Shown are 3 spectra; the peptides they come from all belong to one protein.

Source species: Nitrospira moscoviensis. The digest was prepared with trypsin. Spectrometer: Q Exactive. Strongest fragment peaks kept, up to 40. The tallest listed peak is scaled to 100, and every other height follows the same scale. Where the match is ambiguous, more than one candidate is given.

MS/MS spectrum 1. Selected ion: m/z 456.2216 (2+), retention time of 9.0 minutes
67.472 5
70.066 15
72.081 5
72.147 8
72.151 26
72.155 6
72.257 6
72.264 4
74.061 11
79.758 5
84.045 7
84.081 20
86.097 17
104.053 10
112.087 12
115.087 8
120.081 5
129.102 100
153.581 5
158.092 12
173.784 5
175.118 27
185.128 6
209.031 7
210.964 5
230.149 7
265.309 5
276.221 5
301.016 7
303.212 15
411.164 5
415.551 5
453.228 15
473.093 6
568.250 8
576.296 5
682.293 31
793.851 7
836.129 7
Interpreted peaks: 175.118 (y1), 453.228 (y3), 568.250 (y4), 682.293 (y5), 230.149 (b2), 158.092 (y1-NH3), 74.061 (a1), 84.081 (imm. K-NH3), 104.053 (imm. M), 112.087 (imm. R-NH3), 120.081 (imm. F)
Candidate: TKNDMFR
Assignment confidence: confident

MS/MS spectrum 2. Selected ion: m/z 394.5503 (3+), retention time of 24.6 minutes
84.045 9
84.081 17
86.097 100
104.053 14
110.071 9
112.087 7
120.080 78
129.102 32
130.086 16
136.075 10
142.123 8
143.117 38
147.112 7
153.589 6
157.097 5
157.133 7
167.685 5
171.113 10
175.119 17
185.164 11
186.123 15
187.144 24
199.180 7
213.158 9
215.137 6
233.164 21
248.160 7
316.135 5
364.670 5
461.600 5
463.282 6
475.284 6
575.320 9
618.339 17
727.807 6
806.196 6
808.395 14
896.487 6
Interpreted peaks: 147.112 (y1), 248.160 (y2), 463.282 (y4), 808.395 (y7), 475.284 (b4), 129.102 (y1-H2O), 130.086 (y1-NH3), 233.164 (a2), 187.144 (IT-CO internal), 215.137 (IT internal), 84.045 (imm. E-H2O), 84.081 (imm. K-NH3), 86.097 (imm. L/I), 120.080 (imm. F)
Candidate: FLITEDSKTK
Assignment confidence: confident

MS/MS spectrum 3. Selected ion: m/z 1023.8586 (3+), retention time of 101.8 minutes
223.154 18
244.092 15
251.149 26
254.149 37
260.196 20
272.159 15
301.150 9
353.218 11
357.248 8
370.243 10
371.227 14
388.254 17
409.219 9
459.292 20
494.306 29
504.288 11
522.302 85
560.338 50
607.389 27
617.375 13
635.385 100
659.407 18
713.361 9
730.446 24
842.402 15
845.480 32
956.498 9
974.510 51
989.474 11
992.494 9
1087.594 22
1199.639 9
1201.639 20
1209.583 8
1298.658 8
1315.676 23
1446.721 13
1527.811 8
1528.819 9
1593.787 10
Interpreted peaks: 260.196 (y2), 388.254 (y3), 459.292 (y4), 560.338 (y5), 659.407 (y6), 730.446 (y7), 974.510 (y9), 1087.594 (y10), 1201.639 (y11), 1315.676 (y12), 1446.721 (y13), 1593.787 (y14), 272.159 (b3), 522.302 (b5), 635.385 (b6), 370.243 (y3-H2O), 371.227 (y3-NH3), 956.498 (y9-H2O), 1298.658 (y12-NH3), 1209.583 (y21-NH3(2+)), 254.149 (b3-H2O), 504.288 (b5-H2O), 617.375 (b6-H2O), 494.306 (a5), 607.389 (a6), 223.154 (LH-CO internal), 244.092 (DQ internal), 251.149 (LH internal), 301.150 (TAQ internal), 409.219 (SALH internal), 713.361 (PIKDQM internal)
Candidate: LSALHIPIKDQMEFMNNLEDAVTAQLK
Assignment confidence: confident

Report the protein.
Uncharacterized protein (NITMOv2_1184, A0A0K2G9I3).

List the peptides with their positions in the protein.
LSALHIPIKDQMEFMNNLEDAVTAQLK (64-90), FLITEDSKTK (126-135), TKNDMFR (134-140).

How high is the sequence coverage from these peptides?
In residues: 42 of 277, or 15%.